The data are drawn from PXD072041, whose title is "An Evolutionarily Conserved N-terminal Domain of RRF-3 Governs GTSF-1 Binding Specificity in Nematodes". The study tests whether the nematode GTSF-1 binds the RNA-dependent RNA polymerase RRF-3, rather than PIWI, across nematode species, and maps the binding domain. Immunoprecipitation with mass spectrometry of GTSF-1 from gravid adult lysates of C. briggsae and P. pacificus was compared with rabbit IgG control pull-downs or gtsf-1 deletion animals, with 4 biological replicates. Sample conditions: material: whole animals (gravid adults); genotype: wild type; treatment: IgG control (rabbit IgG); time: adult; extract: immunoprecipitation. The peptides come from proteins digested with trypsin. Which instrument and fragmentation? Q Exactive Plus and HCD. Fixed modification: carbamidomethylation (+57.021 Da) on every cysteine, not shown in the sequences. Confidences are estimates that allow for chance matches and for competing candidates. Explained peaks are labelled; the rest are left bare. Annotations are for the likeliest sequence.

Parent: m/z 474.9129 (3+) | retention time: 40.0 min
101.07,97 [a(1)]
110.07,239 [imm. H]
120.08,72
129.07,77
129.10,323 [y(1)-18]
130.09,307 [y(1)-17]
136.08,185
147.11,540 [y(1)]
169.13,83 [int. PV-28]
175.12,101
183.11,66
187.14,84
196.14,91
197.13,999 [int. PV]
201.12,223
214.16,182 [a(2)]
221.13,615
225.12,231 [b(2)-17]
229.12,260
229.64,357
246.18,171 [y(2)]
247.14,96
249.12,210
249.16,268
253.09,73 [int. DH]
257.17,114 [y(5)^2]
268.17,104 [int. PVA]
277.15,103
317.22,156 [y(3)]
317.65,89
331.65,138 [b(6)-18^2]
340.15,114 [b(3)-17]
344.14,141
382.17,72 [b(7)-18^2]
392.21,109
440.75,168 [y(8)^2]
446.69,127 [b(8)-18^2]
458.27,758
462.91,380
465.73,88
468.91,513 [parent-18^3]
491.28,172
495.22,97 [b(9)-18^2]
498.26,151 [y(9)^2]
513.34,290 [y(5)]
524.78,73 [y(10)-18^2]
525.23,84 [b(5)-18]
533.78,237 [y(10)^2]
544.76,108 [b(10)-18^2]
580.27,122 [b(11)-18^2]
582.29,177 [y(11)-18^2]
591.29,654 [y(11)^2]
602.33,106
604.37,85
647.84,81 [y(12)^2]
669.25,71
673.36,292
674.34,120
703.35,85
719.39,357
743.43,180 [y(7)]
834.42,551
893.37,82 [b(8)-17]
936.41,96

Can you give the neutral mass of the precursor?
It is 1421.717 Da, since (m/z − 1.00728) × 3 gives that value.

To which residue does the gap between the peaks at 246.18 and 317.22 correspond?
Between the peaks lies a gap of 71.04, matching alanine (A), for which the residue mass is 71.04.

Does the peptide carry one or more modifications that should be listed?
No modifications to list.

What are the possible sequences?
QLDADHTEPVAVK, 99%
Likely also present: IDDIVSGTK (2+), giving b(2) = 229.12 | b(3) = 344.14 | y(4) = 392.21 | y(5) = 491.28 | y(6) = 604.37 | y(7) = 719.39 | y(8) = 834.42